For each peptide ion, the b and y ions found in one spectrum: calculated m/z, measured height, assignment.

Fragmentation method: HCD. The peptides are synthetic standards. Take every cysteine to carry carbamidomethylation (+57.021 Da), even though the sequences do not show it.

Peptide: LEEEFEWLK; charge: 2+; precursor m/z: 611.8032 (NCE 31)
<pre>
'147.113': 0.136 [y(1)+]
'243.134': 0.643 [b(2)+]
'260.197': 0.136 [y(2)+]
'361.697': 0.012 [y(5)++]
'372.177': 0.069 [b(3)+]
'446.276': 0.302 [y(3)+]
'501.219': 0.035 [b(4)+]
'575.319': 0.157 [y(4)+]
'648.288': 0.008 [b(5)+]
'722.387': 0.295 [y(5)+]
'851.430': 0.273 [y(6)+]
'980.472': 1.000 [y(7)+]
'1109.515': 0.393 [y(8)+]
</pre>

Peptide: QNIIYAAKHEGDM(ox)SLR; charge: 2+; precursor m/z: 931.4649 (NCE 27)
<pre>
'175.119': 0.270 [y(1)+]
'243.109': 0.543 [b(2)+]
'356.193': 0.685 [b(3)+]
'469.277': 0.355 [b(4)+]
'522.270': 0.458 [y(4)+]
'694.319': 0.213 [y(6)+]
'703.377': 0.194 [b(6)+]
'753.872': 0.284 [y(13)++]
'810.414': 0.209 [y(14)++]
'823.361': 0.337 [y(7)+]
'960.420': 1.000 [y(8)+]
'1088.515': 0.656 [y(9)+]
'1159.552': 0.569 [y(10)+]
'1230.590': 0.468 [y(11)+]
'1393.653': 0.601 [y(12)+]
'1506.737': 0.183 [y(13)+]
</pre>

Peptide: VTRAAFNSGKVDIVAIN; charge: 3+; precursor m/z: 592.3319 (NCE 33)
<pre>
'133.061': 1.000 [y(1)+]
'201.123': 0.111 [b(2)+]
'246.145': 0.219 [y(2)+]
'317.182': 0.020 [y(3)+]
'357.224': 0.061 [b(3)+]
'428.262': 0.042 [b(4)+]
'499.299': 0.115 [b(5)+]
'516.783': 0.078 [b(10)++]
'566.317': 0.172 [b(11)++]
'623.831': 0.567 [b(12)++]
'646.367': 0.134 [b(6)+]
'680.373': 0.503 [b(13)++]
'729.907': 0.200 [b(14)++]
'743.430': 0.044 [y(7)+]
'760.410': 0.161 [b(7)+]
'765.425': 0.214 [b(15)++]
'821.967': 0.028 [b(16)++]
'847.442': 0.108 [b(8)+]
'904.464': 0.145 [b(9)+]
'1032.558': 0.104 [b(10)+]
'1131.627': 0.075 [b(11)+]
'1246.654': 0.067 [b(12)+]
'1359.738': 0.019 [b(13)+]
</pre>

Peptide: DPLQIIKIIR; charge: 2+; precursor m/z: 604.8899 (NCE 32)
<pre>
'175.119': 0.115 [y(1)+]
'213.087': 0.230 [b(2)+]
'288.203': 0.062 [y(2)+]
'326.171': 0.198 [b(3)+]
'378.279': 0.015 [y(6)++]
'401.287': 0.111 [y(3)+]
'442.308': 0.137 [y(7)++]
'454.230': 0.271 [b(4)+]
'498.850': 0.144 [y(8)++]
'529.382': 0.200 [y(4)+]
'547.376': 1.000 [y(9)++]
'567.314': 0.126 [b(5)+]
'642.466': 0.510 [y(5)+]
'680.398': 0.032 [b(6)+]
'755.550': 0.619 [y(6)+]
'808.493': 0.007 [b(7)+]
'883.609': 0.598 [y(7)+]
'921.577': 0.027 [b(8)+]
'996.693': 0.174 [y(8)+]
'1034.661': 0.009 [b(9)+]
</pre>